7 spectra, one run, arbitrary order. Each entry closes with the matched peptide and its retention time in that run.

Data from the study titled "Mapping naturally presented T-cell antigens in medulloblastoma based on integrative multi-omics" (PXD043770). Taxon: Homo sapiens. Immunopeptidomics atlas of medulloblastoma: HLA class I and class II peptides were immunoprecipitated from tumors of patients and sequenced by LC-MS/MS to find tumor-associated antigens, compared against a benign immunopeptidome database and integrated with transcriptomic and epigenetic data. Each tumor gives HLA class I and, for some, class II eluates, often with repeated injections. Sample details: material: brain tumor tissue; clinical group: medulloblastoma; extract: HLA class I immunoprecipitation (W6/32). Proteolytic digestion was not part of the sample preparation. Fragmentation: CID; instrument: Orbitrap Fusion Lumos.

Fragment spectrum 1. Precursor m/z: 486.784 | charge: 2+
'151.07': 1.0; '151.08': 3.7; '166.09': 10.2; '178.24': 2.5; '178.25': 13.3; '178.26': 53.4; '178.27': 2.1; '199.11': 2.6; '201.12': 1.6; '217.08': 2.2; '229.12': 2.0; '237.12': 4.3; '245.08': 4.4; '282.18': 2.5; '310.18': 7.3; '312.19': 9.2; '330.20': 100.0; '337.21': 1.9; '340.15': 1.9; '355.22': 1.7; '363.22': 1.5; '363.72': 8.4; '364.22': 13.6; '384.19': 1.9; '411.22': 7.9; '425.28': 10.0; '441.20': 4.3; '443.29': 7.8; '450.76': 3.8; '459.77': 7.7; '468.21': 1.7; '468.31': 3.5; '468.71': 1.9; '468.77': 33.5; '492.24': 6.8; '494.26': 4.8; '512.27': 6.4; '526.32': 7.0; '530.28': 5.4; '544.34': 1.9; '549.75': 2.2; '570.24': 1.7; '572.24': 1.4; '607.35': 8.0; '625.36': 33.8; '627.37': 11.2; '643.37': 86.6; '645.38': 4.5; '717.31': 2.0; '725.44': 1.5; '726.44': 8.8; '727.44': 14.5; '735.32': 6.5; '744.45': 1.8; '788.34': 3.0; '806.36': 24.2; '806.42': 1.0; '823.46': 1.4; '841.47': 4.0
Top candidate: EVVTTIPTI
Chance of being right: 99%
Competing matches: none in contention
Annotated peaks: y(3) at 330.20; y(4) at 443.29; y(5) at 544.34; y(6) at 645.38; y(7) at 744.45; b(2) at 229.12; b(5) at 530.28; b(6) at 643.37; b(8) at 841.47; y(3)-H2O at 312.19; y(4)-H2O at 425.28; y(5)-H2O at 526.32; y(6)-H2O at 627.37; y(7)-H2O at 726.44; b(3)-H2O at 310.18; b(4)-H2O at 411.22; b(5)-H2O at 512.27; b(6)-H2O at 625.36; b(8)-H2O at 823.46; a(2) at 201.12; internal PT at 199.11
RT: 69.7 min

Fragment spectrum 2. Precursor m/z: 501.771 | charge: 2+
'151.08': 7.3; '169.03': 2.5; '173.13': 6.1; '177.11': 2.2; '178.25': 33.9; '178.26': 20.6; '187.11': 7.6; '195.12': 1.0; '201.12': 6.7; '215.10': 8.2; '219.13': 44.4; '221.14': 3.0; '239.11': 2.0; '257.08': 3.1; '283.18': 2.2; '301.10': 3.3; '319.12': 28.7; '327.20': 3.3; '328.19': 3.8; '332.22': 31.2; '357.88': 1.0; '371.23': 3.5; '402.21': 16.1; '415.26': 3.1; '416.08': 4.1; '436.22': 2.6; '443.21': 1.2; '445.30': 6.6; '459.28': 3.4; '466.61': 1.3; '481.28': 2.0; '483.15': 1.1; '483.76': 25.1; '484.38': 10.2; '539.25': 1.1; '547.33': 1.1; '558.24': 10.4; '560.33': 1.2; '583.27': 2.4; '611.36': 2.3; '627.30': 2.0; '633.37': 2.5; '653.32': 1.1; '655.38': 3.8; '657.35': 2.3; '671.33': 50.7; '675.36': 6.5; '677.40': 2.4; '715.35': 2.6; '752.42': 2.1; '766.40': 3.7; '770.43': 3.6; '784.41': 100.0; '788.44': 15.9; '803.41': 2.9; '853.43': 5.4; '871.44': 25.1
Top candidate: DVIDDIISL
Chance of being right: 99%
Competing matches: none in contention
Annotated peaks: y(2) at 219.13; y(3) at 332.22; y(4) at 445.30; y(5) at 560.33; y(6) at 675.36; y(7) at 788.44; b(2) at 215.10; b(3) at 328.19; b(4) at 443.21; b(5) at 558.24; b(6) at 671.33; b(7) at 784.41; b(8) at 871.44; y(2)-H2O at 201.12; y(6)-H2O at 657.35; y(7)-H2O at 770.43; b(6)-H2O at 653.32; b(7)-H2O at 766.40; b(8)-H2O at 853.43; a(2) at 187.11
RT: 97.2 min

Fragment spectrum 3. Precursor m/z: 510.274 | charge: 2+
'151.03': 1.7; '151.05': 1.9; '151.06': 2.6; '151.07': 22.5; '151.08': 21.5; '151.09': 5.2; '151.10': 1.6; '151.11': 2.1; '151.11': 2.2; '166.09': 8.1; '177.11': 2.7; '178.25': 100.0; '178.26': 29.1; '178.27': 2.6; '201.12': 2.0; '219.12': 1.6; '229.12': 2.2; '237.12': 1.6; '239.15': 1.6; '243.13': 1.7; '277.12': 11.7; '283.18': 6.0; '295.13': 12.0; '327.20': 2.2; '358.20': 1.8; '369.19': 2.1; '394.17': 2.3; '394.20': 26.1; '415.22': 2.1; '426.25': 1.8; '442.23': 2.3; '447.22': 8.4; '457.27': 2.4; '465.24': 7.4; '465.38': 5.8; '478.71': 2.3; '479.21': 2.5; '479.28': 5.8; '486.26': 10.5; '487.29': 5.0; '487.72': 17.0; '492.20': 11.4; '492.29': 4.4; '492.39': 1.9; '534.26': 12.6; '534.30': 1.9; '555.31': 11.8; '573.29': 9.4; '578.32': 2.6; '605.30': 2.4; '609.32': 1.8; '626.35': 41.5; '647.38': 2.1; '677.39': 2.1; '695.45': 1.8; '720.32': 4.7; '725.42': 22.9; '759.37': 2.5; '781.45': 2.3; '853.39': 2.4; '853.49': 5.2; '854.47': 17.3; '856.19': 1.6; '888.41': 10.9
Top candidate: NEVVLAVEF
Chance of being right: 99%
Competing matches: none in contention
Annotated peaks: y(1) at 166.09; y(2) at 295.13; y(3) at 394.20; y(4) at 465.24; y(5) at 578.32; y(6) at 677.39; b(4) at 442.23; b(5) at 555.31; b(6) at 626.35; b(7) at 725.42; b(8) at 854.47; y(2)-H2O at 277.12; y(4)-H2O at 447.22; b(6)-NH3 at 609.32
Probably mixed in: SLVDASWEL, 2+, precursor 510.26. Ions: b(2) at 201.12; b(4) at 415.22; b(5) at 486.26; y(4) at 534.26; b(6) at 573.29; y(5) at 605.30; y(6) at 720.32; b(7) at 759.37; b(8) at 888.41
RT: 79.3 min

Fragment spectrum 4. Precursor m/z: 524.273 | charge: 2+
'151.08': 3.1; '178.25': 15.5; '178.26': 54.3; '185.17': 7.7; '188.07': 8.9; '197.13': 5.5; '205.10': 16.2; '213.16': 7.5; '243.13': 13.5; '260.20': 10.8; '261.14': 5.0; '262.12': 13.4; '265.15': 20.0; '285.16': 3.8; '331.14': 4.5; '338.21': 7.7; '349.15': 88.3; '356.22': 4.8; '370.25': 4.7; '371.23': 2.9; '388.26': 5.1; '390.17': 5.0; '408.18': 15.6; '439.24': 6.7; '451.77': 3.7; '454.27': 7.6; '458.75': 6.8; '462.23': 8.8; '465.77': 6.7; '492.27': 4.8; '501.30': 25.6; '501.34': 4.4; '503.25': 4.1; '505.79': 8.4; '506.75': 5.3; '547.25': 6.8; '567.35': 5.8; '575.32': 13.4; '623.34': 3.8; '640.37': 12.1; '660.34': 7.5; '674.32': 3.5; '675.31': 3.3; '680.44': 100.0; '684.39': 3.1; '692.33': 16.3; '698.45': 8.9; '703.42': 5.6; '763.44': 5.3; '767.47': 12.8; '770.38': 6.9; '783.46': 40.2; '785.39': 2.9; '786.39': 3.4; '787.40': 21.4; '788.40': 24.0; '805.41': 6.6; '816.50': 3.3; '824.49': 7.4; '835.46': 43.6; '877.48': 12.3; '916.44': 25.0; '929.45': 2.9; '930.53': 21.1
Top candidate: EIIGNIM(ox)EI
Chance of being right: 99%
Competing matches: none in contention
Annotated peaks: y(2) at 261.14; y(3) at 408.18; y(6) at 692.33; y(7) at 805.41; b(2) at 243.13; b(3) at 356.22; b(6) at 640.37; b(7) at 787.40; b(8) at 916.44; y(3)-H2O at 390.17; y(4)-H2O at 503.25; y(6)-H2O at 674.32; y(6)-NH3 at 675.31; b(3)-H2O at 338.21; b(6)-NH3 at 623.34; b(7)-NH3 at 770.38; internal IGN at 285.16
Probably mixed in: ETLKLISGW, 2+, precursor 523.80. Ions: y(1) at 205.10; y(2) at 262.12; y(3) at 349.15; y(4) at 462.23; y(5) at 575.32; b(6) at 698.45; y(6) at 703.42; y(7) at 816.50
RT: 68.2 min

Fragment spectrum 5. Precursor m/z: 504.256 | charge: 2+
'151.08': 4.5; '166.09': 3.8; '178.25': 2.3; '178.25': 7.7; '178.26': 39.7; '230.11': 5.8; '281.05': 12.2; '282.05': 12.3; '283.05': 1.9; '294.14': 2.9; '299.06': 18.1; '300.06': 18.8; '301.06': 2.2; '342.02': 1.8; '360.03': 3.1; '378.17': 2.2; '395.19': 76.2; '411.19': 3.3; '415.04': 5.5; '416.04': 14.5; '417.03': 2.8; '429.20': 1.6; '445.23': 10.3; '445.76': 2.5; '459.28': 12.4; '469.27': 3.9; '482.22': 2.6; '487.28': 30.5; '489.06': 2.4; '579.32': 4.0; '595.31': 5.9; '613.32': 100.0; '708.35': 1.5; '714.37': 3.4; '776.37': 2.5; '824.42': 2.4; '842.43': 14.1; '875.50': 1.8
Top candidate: EVAEAITQF
Chance of being right: 99%
Competing matches: none in contention
Annotated peaks: y(1) at 166.09; y(2) at 294.14; y(3) at 395.19; y(5) at 579.32; y(6) at 708.35; b(4) at 429.20; b(6) at 613.32; b(7) at 714.37; b(8) at 842.43; y(3)-NH3 at 378.17; b(4)-H2O at 411.19; b(5)-H2O at 482.22; b(6)-H2O at 595.31; b(8)-H2O at 824.42; internal TQ at 230.11
RT: 61.8 min

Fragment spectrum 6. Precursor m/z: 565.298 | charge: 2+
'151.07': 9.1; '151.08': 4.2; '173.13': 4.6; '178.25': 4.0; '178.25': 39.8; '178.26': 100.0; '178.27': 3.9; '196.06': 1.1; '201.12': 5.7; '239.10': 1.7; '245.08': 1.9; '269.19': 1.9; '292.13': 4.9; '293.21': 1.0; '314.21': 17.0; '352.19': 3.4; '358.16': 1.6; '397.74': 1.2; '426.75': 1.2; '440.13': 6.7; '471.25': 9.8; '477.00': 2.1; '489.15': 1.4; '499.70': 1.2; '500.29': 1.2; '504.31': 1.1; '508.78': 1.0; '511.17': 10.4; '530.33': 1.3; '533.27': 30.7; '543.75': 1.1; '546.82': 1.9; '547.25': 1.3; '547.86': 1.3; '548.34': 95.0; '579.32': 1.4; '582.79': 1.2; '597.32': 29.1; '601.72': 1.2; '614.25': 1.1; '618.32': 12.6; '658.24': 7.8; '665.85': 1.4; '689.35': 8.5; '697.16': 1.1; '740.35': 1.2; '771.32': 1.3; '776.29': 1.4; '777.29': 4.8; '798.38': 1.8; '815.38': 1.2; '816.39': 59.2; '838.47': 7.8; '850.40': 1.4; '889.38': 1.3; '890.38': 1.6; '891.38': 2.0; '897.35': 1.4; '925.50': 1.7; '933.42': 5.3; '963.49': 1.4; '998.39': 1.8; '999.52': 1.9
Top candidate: TVLPGELQSW
Chance of being right: 99%
Competing matches: none in contention
Annotated peaks: y(2) at 292.13; y(4) at 533.27; y(7) at 816.39; b(2) at 201.12; b(3) at 314.21; b(6) at 597.32; b(8) at 838.47; b(9) at 925.50; y(7)-H2O at 798.38; b(6)-H2O at 579.32; a(2) at 173.13
RT: 74.8 min

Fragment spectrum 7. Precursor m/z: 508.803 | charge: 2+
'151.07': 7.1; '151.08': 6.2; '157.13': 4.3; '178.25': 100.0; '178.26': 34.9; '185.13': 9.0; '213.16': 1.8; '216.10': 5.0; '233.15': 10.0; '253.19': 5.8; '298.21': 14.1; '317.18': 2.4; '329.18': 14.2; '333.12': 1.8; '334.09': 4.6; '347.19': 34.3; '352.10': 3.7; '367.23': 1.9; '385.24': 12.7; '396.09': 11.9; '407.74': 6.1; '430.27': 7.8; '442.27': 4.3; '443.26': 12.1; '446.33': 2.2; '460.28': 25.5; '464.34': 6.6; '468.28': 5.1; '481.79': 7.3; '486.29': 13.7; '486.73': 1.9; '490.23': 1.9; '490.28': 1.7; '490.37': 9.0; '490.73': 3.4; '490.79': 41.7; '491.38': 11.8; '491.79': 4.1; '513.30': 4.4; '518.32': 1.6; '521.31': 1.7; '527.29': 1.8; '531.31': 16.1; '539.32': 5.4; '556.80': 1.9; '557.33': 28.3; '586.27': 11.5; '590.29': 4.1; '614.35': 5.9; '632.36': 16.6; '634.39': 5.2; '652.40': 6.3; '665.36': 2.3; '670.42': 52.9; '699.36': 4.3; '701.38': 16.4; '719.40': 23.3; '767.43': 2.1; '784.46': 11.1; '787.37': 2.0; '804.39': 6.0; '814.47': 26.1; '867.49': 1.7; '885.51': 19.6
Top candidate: LAISTALNTL
Chance of being right: 99%
Competing matches: none in contention
Annotated peaks: y(2) at 233.15; y(3) at 347.19; y(4) at 460.28; y(5) at 531.31; y(6) at 632.36; y(7) at 719.40; b(2) at 185.13; b(3) at 298.21; b(4) at 385.24; b(5) at 486.29; b(6) at 557.33; b(7) at 670.42; b(8) at 784.46; b(9) at 885.51; y(3)-H2O at 329.18; y(4)-H2O at 442.27; y(4)-NH3 at 443.26; y(5)-H2O at 513.30; y(6)-H2O at 614.35; y(7)-H2O at 701.38; y(8)-H2O at 814.47; b(4)-H2O at 367.23; b(5)-H2O at 468.28; b(6)-H2O at 539.32; b(7)-H2O at 652.40; b(8)-NH3 at 767.43; b(9)-H2O at 867.49; a(2) at 157.13; internal NT at 216.10
RT: 76.1 min